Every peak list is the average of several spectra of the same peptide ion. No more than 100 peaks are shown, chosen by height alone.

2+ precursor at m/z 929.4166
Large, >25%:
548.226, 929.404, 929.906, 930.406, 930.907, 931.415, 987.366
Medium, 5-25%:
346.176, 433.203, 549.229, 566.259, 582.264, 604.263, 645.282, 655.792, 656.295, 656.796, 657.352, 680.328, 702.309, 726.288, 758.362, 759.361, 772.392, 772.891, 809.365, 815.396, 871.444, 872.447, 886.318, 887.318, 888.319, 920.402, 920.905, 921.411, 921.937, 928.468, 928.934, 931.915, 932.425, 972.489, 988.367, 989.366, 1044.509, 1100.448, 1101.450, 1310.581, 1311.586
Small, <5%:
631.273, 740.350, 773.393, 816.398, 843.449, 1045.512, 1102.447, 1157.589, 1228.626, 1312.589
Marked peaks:
ion	m/z
y4	346.176
y6 +GY	566.259
y7 +C[+57.0215]	726.288
y8 +C[+57.0215]	886.318
y9 +T	987.366
y10 +L	1100.448
y12 +PL	1310.581
y12(2+)	655.792
b4	433.203
b5 +D	548.226
b6 +P	645.282
b7 +L	758.362
b8 +L	871.444
b9 +T	972.489
b7-H2O	740.350
a8	843.449
prec-H2O(2+)	920.402
prec(2+)	929.404
b5 isotope	549.229
y12(2+) isotope	656.295
y12(2+) 2nd isotope	656.796
b7 isotope	759.361
b8 isotope	872.447
y8 isotope	887.318
y8 2nd isotope	888.319
prec-H2O(2+) isotope	920.905
prec-H2O(2+) 2nd isotope	921.411
prec(2+) isotope	929.906
prec(2+) 2nd isotope	930.406
prec(2+) 3rd isotope	930.907
y9 isotope	988.367
y9 2nd isotope	989.366
y10 isotope	1101.450
y10 2nd isotope	1102.447
y12 isotope	1311.586
y12 2nd isotope	1312.589
Proposed peptide: LGFDDPLLTC[+57.0215]C[+57.0215]GYGGGR (0.99)
Molecular formula: C79H120N22O26S2
Theoretical neutral mass: 1856.8186 Da
Explained intensity: 78%
From protein: GDSL esterase/lipase ACHE (ACHE, B4FZ87)
Protein positions: 307-323

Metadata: The sample material stems from Zea mays. Fragmentation type: CID.